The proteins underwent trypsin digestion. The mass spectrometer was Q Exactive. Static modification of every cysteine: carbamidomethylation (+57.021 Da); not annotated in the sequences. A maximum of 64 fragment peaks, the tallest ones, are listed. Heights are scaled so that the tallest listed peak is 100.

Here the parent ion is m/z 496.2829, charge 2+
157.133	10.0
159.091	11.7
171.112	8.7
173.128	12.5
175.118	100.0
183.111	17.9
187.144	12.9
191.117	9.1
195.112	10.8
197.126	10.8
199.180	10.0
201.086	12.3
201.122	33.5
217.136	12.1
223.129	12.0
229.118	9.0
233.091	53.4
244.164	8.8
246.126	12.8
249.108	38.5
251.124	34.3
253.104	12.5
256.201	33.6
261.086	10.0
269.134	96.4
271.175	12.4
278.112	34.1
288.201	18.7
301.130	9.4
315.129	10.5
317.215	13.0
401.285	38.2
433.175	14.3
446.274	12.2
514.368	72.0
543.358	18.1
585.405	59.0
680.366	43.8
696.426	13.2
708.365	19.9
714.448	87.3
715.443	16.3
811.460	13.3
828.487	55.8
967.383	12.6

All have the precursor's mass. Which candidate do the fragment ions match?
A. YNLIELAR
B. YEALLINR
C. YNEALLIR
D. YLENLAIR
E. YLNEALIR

The answer is C. Matches among the b and y ions: 4 for A, 2 for B, 8 for C, 3 for D and 4 for E.

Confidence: very high, 99%
Fragment matches: y1 175.118; y2 288.201; y3 401.285; y4 514.368; y5 585.405; y6 714.448; y7 828.487; b2 278.112; y2-NH3 271.175; y7-NH3 811.460; b2-NH3 261.086; internal EA 201.086; internal NEA 315.129